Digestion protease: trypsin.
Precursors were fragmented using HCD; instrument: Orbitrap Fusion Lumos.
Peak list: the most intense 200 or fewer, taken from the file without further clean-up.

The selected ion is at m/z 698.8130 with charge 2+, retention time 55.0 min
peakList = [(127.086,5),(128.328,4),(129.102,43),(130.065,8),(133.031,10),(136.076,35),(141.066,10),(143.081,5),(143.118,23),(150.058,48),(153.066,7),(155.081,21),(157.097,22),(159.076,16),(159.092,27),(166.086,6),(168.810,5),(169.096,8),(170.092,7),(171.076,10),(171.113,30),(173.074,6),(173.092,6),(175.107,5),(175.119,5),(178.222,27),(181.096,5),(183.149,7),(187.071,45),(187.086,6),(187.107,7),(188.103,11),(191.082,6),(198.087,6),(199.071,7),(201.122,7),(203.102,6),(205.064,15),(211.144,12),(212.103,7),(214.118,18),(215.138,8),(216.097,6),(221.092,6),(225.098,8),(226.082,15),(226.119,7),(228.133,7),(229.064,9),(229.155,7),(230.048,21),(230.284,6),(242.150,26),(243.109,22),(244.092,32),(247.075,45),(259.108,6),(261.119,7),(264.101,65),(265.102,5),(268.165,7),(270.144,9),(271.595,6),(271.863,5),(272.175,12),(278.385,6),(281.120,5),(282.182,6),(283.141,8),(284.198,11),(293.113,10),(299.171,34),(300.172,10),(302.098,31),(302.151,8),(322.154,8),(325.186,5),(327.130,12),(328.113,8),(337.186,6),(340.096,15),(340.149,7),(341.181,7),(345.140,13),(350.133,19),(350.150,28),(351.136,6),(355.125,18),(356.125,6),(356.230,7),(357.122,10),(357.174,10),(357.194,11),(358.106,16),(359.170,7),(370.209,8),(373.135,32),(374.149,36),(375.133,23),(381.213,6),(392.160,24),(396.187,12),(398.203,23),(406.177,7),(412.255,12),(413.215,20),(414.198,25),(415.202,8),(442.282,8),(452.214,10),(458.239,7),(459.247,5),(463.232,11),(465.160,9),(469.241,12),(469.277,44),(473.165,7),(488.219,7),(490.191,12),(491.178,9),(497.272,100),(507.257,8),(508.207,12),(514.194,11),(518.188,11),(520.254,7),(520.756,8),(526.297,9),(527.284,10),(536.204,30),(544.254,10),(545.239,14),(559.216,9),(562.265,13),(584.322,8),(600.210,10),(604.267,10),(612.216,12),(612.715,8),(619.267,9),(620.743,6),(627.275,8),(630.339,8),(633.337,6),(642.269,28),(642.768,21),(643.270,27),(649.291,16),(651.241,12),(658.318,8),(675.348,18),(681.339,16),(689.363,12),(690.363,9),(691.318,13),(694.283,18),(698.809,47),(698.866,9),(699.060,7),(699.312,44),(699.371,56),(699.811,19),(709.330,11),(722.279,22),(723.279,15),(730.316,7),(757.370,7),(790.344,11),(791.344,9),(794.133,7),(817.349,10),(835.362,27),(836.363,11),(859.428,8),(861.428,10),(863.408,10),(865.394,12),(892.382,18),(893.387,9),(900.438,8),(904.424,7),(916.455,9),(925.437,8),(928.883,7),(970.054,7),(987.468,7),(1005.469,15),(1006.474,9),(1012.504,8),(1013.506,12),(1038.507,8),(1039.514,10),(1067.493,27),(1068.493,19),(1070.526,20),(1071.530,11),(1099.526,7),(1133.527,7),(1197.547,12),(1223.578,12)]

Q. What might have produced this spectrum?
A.
#1 ADGEYWLGLQNM | 0.99

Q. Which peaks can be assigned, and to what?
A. 150.058 y1 +M, 264.101 y2 +N, 392.160 y3 +Q, 562.265 y5 +GL, 675.348 y6 +L, 861.428 y7 +W, 187.071 b2 +AD, 244.092 b3 +G, 373.135 b4 +E, 722.279 b6 +YW, 835.362 b7 +L, 892.382 b8 +G, 1005.469 b9 +L, 1133.527 b10 +Q, 247.075 y2-NH3, 374.149 y3-H2O, 375.133 y3-NH3, 488.219 y4-NH3, 545.239 y5-NH3, 658.318 y6-NH3, 226.082 b3-H2O, 355.125 b4-H2O, 518.188 b5-H2O, 817.349 b7-H2O, 159.076 a2, 216.097 a3, 345.140 a4, 694.283 a6, 698.809 p(2+), 284.198 internal-LGL, 299.171 internal-GLQ, 302.098 internal-DGE, 350.133 internal-GEY, 357.194 internal-WLG, 412.255 internal-LGLQ, 413.215 internal-GLQN, 463.232 internal-YWL, 465.160 internal-DGEY, 520.254 internal-YWLG, 136.076 immonium Y, 159.092 immonium W, 265.102 y2 13C, 300.172 internal-GLQ 13C, 351.136 internal-GEY 13C, 356.125 b4-H2O 13C, 699.312 p(2+) 13C, 699.811 p(2+) 13C2, 723.279 b6 13C, 836.363 b7 13C, 893.387 b8 13C, 1006.474 b9 13C

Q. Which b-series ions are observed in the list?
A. b2, b3, b4, b6, b7, b8, b9 and b10.

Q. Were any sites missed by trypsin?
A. Zero missed sites.

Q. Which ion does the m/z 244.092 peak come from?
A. The peak at m/z 244.092 is assigned to b3, which represents the first 3 residues (ADG), charge 1+.